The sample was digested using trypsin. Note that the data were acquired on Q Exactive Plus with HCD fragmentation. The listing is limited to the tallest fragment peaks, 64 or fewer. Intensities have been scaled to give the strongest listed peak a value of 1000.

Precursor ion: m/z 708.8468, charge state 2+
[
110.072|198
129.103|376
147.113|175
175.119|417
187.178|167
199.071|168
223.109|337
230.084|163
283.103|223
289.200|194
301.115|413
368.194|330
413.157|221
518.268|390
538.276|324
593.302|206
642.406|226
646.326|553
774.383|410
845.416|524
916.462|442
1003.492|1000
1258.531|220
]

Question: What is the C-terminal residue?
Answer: Arginine, i.e. R.

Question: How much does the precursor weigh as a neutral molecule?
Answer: Result 1415.679 Da; calc: (m/z − 1.00728) × 2.

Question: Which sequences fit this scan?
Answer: ENGLSAAQQGSAQR
Posterior probability: 0.99

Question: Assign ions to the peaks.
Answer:
- 175.12: y1
- 283.10: b3-H2O
- 301.12: b3
- 518.27: y5
- 646.33: y6
- 774.38: y7
- 845.42: y8
- 916.46: y9
- 1003.49: y10

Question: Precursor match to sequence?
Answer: Calculation gives m/z 708.8449, hence an error of +2.6 ppm.

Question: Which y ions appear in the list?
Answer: y1, y5, y6, y7, y8, y9 and y10.

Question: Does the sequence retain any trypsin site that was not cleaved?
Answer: Zero missed sites.

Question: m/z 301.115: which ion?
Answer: m/z 301.115 represents b3, namely the first 3 residues (ENG), charge 1+.